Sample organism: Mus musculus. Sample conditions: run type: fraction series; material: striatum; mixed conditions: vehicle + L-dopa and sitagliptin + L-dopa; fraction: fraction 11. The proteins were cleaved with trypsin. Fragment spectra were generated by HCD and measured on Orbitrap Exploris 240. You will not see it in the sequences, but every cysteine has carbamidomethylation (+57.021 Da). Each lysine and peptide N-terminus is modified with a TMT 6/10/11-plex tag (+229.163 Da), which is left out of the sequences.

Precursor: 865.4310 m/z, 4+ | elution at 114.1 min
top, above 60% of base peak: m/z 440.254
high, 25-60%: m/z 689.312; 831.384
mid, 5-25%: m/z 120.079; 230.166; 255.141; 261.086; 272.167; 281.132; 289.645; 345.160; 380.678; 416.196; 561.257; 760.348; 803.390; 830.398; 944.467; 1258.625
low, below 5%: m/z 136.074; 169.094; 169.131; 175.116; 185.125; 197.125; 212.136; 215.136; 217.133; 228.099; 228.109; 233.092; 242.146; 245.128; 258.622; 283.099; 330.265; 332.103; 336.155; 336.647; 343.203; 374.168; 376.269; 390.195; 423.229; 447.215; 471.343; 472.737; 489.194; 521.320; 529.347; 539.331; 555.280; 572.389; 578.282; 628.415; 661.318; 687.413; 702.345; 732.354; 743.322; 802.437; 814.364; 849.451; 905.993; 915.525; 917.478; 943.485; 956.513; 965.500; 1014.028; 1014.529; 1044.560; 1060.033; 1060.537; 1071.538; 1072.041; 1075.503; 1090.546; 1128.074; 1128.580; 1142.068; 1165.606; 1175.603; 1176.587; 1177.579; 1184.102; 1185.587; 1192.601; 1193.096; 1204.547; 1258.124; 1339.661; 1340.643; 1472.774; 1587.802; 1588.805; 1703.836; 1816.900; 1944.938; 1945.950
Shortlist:
1. CGNQAAIMELDDTLKYSFLQFDPAPR | 99%
Molecular formula: C148[13C]8H242N36[15N]2O46S2
Monoisotopic mass: 3457.7416 Da
Mass error: -13.5 ppm
Explained intensity: 73%
Residues whose order the peaks leave open: none
Fragment assignments: imm. F = 120.08 | imm. Y = 136.07 | int PA = 169.09 | y1 = 175.12 | int AI = 185.13 | int TL-H2O = 197.13 | int TL = 215.14 | int IM-CO = 217.13 | cleaved tag = 230.17 | int ME-CO = 233.09 | int LQ = 242.15 | int IM = 245.13 | y2-NH3 = 255.14 | int ME = 261.09 | y2 = 272.17 | int DDT = 332.10 | y3 = 343.20 | int IME = 374.17 | b1 = 390.20 | y4-NH3 = 423.23 | y4 = 440.25 | b2 = 447.22 | int LK = 471.34 | int MELD = 489.19 | int KY = 521.32 | y5 = 555.28 | b3 = 561.26 | int TLK = 572.39 | a4 = 661.32 | int DTLK = 687.41 | b4 = 689.31 | y6 = 702.35 | a5 = 732.35 | b5-NH3 = 743.32 | b5 = 760.35 | a6 = 803.39 | b6-NH3 = 814.36 | y7 = 830.40 | b6 = 831.38 | y12++ = 849.45 | y13++ = 905.99 | y8 = 943.49 | b7 = 944.47 | y14++ = 956.51 | y15++ = 1014.03 | y15++ iso1 = 1014.53 | b15++ = 1060.03 | b15++ iso1 = 1060.54 | y16++ = 1071.54 | y16++ iso1 = 1072.04 | b8 = 1075.50 | y9 = 1090.55 | y17++ = 1128.07 | y10 = 1177.58 | y18++ = 1192.60 | y18++ iso1 = 1193.10 | b9 = 1204.55 | y19++ = 1258.12 | y11 = 1340.64